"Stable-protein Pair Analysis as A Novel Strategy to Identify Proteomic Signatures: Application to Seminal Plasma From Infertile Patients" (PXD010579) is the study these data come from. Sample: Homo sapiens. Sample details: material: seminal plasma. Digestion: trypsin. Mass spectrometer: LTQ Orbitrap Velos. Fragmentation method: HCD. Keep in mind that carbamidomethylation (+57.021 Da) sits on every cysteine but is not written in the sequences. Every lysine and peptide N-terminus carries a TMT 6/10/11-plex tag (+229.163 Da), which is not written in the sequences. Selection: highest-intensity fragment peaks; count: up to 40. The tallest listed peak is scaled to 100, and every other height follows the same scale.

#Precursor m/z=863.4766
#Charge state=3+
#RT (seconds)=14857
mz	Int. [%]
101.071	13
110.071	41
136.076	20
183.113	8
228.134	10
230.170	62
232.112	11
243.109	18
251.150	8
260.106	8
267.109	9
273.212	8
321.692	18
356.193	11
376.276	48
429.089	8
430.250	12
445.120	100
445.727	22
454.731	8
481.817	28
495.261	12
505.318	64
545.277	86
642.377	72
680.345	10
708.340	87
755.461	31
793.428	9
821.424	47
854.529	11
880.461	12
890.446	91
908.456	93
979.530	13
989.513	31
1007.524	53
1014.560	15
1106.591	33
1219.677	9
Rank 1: AEDYLSVVLNQLCVLHEK
Estimated probability: 99%
PTMs: only the fixed ones; Elemental formula: C110[13C]8H192N26[15N]2O34S; Matched intensity: 85%; Bond coverage: 14 of 17; Protein match: Albumin (ALB, P02768); Species: Homo sapiens; Termini: one end was not made by the enzyme; Order not fixed by the main ion series: A1-E2, N10-L12
Peak assignments:
m/z 101.07: immonium Q
m/z 110.07: immonium H
m/z 136.08: immonium Y
m/z 228.13: int LN
m/z 230.17: tag ion
m/z 232.11: int CV-CO
m/z 243.11: int NQ
m/z 251.15: int LH
m/z 260.11: int CV
m/z 267.11: int HE
m/z 273.21: a1
m/z 321.69: y3(2+)
m/z 356.19: int LNQ
m/z 376.28: y1
m/z 430.25: b2
m/z 505.32: y2
m/z 545.28: b3
m/z 642.38: y3
m/z 680.35: a4
m/z 708.34: b4
m/z 755.46: y4
m/z 793.43: a5
m/z 821.42: b5
m/z 854.53: y5
m/z 880.46: a6
m/z 890.45: b6-H2O
m/z 908.46: b6
m/z 979.53: a7
m/z 989.51: b7-H2O
m/z 1007.52: b7
m/z 1014.56: y6
m/z 1106.59: b8
m/z 1219.68: b9